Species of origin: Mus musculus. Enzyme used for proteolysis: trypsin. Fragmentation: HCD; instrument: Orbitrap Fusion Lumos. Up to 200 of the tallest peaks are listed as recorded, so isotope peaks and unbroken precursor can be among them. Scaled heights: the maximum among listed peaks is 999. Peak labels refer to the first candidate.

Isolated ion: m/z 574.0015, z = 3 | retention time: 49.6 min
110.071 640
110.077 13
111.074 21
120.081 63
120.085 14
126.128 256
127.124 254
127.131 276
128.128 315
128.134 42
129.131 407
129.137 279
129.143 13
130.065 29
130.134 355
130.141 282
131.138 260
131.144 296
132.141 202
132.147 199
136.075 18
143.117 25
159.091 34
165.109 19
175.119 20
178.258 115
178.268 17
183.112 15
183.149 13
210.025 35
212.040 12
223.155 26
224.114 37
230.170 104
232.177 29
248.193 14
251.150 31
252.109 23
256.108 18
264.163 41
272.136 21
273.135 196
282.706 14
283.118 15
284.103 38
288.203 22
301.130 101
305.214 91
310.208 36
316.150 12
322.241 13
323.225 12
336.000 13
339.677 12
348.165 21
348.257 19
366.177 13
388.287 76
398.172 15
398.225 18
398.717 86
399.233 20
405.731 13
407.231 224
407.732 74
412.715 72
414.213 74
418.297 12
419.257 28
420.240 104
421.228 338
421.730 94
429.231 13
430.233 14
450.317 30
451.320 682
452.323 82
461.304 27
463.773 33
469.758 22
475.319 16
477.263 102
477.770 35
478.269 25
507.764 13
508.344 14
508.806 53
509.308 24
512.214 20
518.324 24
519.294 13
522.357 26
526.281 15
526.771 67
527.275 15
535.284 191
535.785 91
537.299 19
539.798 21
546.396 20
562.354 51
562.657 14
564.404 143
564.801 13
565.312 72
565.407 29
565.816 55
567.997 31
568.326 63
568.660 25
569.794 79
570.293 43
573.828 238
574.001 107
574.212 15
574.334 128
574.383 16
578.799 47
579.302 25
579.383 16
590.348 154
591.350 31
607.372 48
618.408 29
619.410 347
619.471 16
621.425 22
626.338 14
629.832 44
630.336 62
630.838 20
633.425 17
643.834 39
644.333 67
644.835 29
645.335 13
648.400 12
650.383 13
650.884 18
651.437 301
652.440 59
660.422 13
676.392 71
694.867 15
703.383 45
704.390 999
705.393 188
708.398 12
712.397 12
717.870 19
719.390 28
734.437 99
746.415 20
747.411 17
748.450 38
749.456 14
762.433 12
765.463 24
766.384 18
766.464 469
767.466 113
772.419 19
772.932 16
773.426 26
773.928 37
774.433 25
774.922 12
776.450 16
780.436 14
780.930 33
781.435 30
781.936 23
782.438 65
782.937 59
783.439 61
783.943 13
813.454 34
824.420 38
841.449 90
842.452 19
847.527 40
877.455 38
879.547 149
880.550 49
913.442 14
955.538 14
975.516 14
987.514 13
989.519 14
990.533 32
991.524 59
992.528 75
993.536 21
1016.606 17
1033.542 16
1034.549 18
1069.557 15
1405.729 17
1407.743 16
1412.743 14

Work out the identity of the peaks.
451.320 (y1), 564.404 (y2), 282.706 (y2^2+), 651.437 (y3), 766.464 (y4), 879.547 (y5), 1016.606 (y6), 508.806 (y6^2+), 650.884 (y9^2+), 420.240 (b1), 477.263 (b2), 590.348 (b3), 704.390 (b4), 841.449 (b5), 421.228 (b5^2+), 1069.557 (b7), 535.284 (b7^2+), 578.799 (b8^2+), 546.396 (y2-18), 633.425 (y3-18), 748.450 (y4-18), 824.420 (b5-17), 412.715 (b5-17^2+), 526.281 (b7-18^2+), 526.771 (b7-17^2+), 569.794 (b8-18^2+), 626.338 (b9-18^2+), 562.354 (a3), 676.392 (a4), 813.454 (a5), 567.997 (precursor-18^3+), 568.326 (precursor-17^3+), 574.001 (precursor^3+), 223.155 (int(HL-28)), 224.114 (int(NH-28)), 251.150 (int(HL)), 252.109 (int(NH)), 316.150 (int(LDS)), 366.177 (int(HLD)), 429.231 (int(LDSL)), 110.071 (Imm-H), 305.214 (whole tag), 126.128 (tag reporter), 127.124 (tag reporter), 127.131 (tag reporter), 128.128 (tag reporter), 128.134 (tag reporter), 129.131 (tag reporter), 129.137 (tag reporter), 129.143 (tag reporter), 130.134 (tag reporter), 130.141 (tag reporter), 131.138 (tag reporter), 131.144 (tag reporter), 132.141 (tag reporter), 132.147 (tag reporter), 111.074 (Imm-H M+1), 421.730 (b5^2+ M+1), 452.323 (y1 M+1), 478.269 (b2 M+1), 509.308 (y6^2+ M+1), 527.275 (b7-17^2+ M+1), 535.785 (b7^2+ M+1), 565.407 (y2 M+1), 568.660 (precursor-17^3+ M+1), 570.293 (b8-18^2+ M+1), 574.334 (precursor^3+ M+1), 579.302 (b8^2+ M+1), 591.350 (b3 M+1), 652.440 (y3 M+1), 705.393 (b4 M+1), 749.456 (y4-18 M+1), 767.466 (y4 M+1), 842.452 (b5 M+1), 880.550 (y5 M+1)

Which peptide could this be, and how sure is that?
[+304.2071]-DGLNHLDSLK[+304.2071] (high, 99%)

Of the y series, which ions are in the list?
y1, y2, y3, y4, y5, y6 and y9.

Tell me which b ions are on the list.
b1, b2, b3, b4, b5, b7 and b8.

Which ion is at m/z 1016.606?
The peak at m/z 1016.606 is the ion y6, which here means the last 6 residues (HLDSLK), charge 1+.

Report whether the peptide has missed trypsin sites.
No, none.